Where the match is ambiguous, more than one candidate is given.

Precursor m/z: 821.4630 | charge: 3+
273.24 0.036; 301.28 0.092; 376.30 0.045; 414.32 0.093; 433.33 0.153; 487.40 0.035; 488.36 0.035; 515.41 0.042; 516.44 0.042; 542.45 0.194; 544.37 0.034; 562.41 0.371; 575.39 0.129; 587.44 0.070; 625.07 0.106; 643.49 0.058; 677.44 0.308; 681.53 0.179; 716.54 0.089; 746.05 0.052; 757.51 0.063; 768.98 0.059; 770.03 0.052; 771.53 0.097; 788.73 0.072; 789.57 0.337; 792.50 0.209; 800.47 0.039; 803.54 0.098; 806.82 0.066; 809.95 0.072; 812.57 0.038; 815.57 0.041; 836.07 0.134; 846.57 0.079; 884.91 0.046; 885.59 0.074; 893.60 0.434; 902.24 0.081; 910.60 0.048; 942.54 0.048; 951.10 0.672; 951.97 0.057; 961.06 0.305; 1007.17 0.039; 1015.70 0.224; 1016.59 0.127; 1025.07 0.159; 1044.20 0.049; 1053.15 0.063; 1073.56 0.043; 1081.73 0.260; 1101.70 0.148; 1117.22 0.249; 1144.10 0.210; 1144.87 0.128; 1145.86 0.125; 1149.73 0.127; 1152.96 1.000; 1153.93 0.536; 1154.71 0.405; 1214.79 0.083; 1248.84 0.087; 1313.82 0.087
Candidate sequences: {"(+229.16)-ALQTQNSEIVK(+229.16)DDEGK(+229.16)": "near certain"}
PTMs: a TMT 6/10/11-plex tag on the N-terminus, a TMT 6/10/11-plex tag on K11 and a TMT 6/10/11-plex tag on K16; Chemical formula: C97[13C]12H183N24[15N]3O36; Monoisotopic mass: 2461.3633 Da; Share of listed intensity explained: 58%; From protein: Metal-response element-binding transcription factor 2 (MTF2, Q9Y483); Neutral mass: 2461.367 Da; Order taken from the database: none
Peak labels:
376.30: y1
433.33: y2
562.41: y3
677.44: y4
792.50: y5
1149.73: y6
575.39: y6++
1248.84: y7
625.07: y7++
681.53: y8++
746.05: y9++
789.57: y10++
846.57: y11++
910.60: y12++
961.06: y13++
1025.07: y14++
1081.73: y15++
301.28: b1
414.32: b2
542.45: b3
643.49: b4
771.53: b5
885.59: b6
1101.70: b8
1214.79: b9
1313.82: b10
836.07: b11++
893.60: b12++
951.10: b13++
1015.70: b14++
1044.20: b15++
544.37: y3-H2O
273.24: a1
815.57: parent-H2O+++

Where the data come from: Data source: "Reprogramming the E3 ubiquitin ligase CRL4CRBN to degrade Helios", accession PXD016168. The sample material stems from Homo sapiens. Sample details: run type: fraction series; strain: Jurkat; material: cells; health: T-cell acute lymphoblastic leukemia cell line; time: 4 hours; tmt channels: vehicle (DMSO) x3, ALV1 1 µM, ALV2 1 µM; fraction: 17. The peptides result from digestion with trypsin. Measured on Orbitrap Fusion Lumos (CID). Fragment m/z values are accurate only to about 0.5.